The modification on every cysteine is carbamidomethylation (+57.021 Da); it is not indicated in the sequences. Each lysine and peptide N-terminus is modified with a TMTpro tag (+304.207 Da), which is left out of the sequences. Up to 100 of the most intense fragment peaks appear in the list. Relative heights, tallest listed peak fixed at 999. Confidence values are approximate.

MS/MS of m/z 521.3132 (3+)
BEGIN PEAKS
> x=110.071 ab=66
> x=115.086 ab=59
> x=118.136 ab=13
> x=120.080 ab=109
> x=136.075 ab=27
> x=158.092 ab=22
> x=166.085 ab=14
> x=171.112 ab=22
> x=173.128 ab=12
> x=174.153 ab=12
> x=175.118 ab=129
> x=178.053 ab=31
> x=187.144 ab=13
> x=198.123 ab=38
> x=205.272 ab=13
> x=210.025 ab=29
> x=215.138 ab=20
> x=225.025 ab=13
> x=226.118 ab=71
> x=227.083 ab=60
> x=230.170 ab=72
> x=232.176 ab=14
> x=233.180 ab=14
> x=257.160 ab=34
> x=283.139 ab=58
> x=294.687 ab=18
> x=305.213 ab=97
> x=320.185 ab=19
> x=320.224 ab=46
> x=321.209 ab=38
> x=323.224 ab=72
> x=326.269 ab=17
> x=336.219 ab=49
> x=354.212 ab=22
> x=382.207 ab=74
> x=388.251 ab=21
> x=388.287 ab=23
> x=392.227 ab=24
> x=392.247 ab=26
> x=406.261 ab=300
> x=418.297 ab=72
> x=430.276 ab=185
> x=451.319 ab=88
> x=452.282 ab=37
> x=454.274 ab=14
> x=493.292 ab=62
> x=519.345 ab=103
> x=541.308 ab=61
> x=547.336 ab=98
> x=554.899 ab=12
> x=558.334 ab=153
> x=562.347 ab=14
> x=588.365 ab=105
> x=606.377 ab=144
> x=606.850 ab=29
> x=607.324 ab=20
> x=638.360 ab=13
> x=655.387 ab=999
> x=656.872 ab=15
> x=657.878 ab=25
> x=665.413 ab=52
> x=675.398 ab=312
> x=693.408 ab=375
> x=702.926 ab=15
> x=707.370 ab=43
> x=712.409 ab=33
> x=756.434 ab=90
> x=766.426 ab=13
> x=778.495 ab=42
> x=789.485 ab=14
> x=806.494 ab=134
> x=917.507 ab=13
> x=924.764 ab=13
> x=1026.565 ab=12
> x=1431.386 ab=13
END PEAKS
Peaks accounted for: y1 at 175.118; y4 at 430.276; y5 at 558.334; y6 at 655.387; y7 at 756.434; b1 at 406.261; b2 at 519.345; b3 at 606.377; b4 at 693.408; b5 at 806.494; y1-NH3 at 158.092; y2-NH3 at 257.160; y5-NH3 at 541.308; y6-NH3 at 638.360; b3-H2O at 588.365; b4-H2O at 675.398; a4 at 665.413; a5 at 778.495; int. LT-CO at 187.144; int. PQ-CO at 198.123; int. LT at 215.138; int. PQ at 226.118; int. PQG at 283.139; int. PQGV at 382.207; tag ion at 305.213
Assignment: TISSLTPQGVVR
Posterior probability: 0.99
Mods: only the fixed ones | Elemental formula: C62[13C]7H121N17[15N]2O21 | Error: +1.1 ppm | Bond coverage: 9 of 11

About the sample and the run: Enzyme used for proteolysis: trypsin. The instrument in this experiment was Orbitrap Exploris 480. Peaks come from MaxQuant's processed lists, in which most multiply charged fragments are given as 1+.